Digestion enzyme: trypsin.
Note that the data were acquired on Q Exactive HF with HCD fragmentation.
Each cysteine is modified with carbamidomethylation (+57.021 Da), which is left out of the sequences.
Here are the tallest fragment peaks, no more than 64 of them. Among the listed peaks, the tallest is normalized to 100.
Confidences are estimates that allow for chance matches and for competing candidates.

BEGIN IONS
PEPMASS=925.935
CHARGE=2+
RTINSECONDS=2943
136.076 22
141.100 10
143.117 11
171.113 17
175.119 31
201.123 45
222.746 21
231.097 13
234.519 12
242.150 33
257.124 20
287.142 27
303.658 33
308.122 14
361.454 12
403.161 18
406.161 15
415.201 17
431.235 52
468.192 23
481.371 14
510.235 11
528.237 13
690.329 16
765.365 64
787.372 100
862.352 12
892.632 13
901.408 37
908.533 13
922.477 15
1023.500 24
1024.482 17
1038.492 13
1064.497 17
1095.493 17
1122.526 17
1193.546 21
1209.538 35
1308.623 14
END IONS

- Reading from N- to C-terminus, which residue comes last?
  Arginine [R].

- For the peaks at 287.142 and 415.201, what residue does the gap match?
  With a residue mass of 128.059, glutamine (Q) matches the gap of 128.059.

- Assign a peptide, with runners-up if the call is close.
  {"(+42.01)-MLQQVNGHNPGSDGQAR": 0.99}

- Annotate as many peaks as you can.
  175.119 [y1], 431.235 [y4], 787.372 [y8], 901.408 [y9], 1095.493 [y11], 1209.538 [y12], 1308.623 [y13], 287.142 [b2], 415.201 [b3], 1064.497 [b9], 257.124 [internal GQA]

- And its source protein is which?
  Unconventional myosin-XIX (MYO19, Q96H55, Homo sapiens), residues 1 to 17.

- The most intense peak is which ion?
  m/z: 787.372 | Ion: y8 | Description: the last 8 residues (PGSDGQAR), charge 1+